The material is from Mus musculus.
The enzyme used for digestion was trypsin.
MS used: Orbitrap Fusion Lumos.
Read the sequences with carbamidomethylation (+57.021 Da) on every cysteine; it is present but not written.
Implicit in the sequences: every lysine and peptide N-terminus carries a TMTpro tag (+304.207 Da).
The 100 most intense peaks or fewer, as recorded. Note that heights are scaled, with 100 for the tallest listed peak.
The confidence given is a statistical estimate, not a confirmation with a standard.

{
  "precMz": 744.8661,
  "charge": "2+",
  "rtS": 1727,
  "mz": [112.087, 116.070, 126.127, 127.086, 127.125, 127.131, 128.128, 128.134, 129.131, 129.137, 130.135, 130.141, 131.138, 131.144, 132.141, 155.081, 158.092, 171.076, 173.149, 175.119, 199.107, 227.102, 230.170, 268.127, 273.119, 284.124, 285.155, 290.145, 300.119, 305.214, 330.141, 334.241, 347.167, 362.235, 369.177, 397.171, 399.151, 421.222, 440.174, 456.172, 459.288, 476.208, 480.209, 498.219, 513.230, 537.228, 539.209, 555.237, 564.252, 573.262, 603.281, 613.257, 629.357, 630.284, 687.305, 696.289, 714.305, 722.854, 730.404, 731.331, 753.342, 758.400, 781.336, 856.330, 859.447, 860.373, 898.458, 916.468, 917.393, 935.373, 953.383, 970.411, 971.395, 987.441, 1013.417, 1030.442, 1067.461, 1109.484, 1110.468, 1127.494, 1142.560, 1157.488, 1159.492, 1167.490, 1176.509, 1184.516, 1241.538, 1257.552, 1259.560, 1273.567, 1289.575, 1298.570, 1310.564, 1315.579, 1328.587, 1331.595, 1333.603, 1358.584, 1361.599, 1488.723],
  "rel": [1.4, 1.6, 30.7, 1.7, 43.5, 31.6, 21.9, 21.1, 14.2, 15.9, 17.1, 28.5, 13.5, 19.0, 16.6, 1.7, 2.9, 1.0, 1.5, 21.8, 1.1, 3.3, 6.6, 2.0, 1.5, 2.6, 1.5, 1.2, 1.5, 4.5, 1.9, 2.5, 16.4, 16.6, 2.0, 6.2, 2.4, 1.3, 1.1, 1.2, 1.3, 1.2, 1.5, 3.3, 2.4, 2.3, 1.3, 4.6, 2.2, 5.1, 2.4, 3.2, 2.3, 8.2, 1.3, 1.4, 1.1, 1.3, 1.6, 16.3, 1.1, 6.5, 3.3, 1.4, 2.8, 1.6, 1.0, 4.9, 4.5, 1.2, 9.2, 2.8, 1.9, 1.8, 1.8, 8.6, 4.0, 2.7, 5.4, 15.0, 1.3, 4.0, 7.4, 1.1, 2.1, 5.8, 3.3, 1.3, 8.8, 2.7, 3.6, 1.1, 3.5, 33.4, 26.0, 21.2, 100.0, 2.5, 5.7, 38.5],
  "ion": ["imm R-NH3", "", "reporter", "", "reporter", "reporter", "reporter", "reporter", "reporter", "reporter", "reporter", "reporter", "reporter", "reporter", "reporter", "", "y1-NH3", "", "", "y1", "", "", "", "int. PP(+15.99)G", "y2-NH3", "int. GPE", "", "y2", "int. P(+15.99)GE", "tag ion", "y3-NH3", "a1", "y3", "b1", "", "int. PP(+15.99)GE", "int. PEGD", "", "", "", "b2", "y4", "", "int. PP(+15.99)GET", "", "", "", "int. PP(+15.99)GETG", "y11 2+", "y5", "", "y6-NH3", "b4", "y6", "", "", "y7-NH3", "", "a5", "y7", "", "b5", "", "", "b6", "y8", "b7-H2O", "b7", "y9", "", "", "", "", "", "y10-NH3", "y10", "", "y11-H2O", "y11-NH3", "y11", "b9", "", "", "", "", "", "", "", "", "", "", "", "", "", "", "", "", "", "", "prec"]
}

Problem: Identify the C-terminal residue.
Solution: R, arginine.

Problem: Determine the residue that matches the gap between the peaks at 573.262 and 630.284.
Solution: The residue mass of glycine (G) is 57.021, which matches the gap of 57.022.

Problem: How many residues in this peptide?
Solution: The peptide has 12 residues.

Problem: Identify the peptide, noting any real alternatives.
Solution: GPP(+15.99)GETGPEGDR
P(correct): 90%

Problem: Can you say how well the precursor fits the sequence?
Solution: Calc. m/z 744.8661, error 0.0 ppm.

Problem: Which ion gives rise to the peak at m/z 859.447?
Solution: At m/z 859.447: b6, corresponding to the first 6 residues (GPPGET), charge 1+.